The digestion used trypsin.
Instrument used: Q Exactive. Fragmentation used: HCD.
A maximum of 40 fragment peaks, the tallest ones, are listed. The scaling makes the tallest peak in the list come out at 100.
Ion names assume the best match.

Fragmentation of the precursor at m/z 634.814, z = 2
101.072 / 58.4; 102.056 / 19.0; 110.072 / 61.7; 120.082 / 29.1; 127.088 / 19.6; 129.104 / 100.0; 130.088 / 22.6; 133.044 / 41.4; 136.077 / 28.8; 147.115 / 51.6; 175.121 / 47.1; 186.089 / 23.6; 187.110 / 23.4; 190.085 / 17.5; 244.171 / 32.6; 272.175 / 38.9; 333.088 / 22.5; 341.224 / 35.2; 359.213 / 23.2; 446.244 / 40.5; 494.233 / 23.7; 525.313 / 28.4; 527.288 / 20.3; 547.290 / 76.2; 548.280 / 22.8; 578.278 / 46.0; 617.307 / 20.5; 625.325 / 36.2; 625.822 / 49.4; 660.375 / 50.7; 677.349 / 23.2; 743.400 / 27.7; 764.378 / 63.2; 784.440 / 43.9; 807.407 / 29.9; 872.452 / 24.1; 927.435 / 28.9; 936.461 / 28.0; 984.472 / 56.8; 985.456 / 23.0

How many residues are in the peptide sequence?
12 residues in total.

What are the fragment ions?
175.121: y1+ | 578.278: y5+ | 677.349: y6+ | 764.378: y7+ | 927.435: y8+ | 984.472: y9+ | 129.104: a2+ | 101.072: Q immonium | 136.077: Y immonium

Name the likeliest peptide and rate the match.
VGQGYSVGQSMR
Confidence in the match: 99%
Could also be: none close

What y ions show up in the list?
y1, y5, y6, y7, y8 and y9.

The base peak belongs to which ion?
For m/z 129.104, the assignment is a2+: the first 2 residues (VG), charge 1+, minus CO.

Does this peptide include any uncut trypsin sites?
Zero missed sites.

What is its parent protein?
Activity-dependent neuroprotector homeobox protein (ADNP, Q9H2P0), residues 337 to 348.